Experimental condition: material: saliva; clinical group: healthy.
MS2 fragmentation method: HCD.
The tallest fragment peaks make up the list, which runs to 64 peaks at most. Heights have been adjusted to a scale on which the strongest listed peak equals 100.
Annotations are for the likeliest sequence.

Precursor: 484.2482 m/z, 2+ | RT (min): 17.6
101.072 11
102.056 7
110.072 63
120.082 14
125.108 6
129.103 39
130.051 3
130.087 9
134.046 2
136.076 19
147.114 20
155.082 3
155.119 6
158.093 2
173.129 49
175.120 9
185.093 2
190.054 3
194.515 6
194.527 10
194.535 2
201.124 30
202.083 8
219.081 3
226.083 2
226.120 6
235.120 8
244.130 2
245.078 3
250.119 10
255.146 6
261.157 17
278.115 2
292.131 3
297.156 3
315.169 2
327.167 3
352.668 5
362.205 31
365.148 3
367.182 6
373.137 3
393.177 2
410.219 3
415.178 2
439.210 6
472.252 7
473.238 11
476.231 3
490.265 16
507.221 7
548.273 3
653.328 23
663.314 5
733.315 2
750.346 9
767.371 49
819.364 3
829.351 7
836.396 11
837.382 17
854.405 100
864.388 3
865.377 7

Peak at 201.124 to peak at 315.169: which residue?
They sit 114.045 apart, and that matches asparagine (N) (residue mass 114.043).

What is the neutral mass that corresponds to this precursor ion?
Subtract 1.00728 from the m/z and multiply the result by 2: 966.482 Da.

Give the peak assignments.
y1+ at 147.114, y2+ at 261.157, y3+ at 362.205, y4+ at 490.265, y5+ at 653.328, y5++ at 327.167, y6+ at 767.371, y7+ at 854.405, b2+ at 201.124, b3+ at 315.169, y1-H2O+ at 129.103, y1-NH3+ at 130.087, y2-NH3+ at 244.130, y4-H2O+ at 472.252, y4-NH3+ at 473.238, y6-NH3+ at 750.346, y7-H2O+ at 836.396, y7-NH3+ at 837.382, b3-H2O+ at 297.156, a2+ at 173.129, int. SN at 202.083, int. NY-CO at 250.119, int. NY at 278.115, int. YQ at 292.131, int. SNY at 365.148, int. YQT at 393.177, int. NYQT at 507.221, imm(Q) at 101.072, imm(Y) at 136.076

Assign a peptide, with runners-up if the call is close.
1. LSNYQTNK, 0.99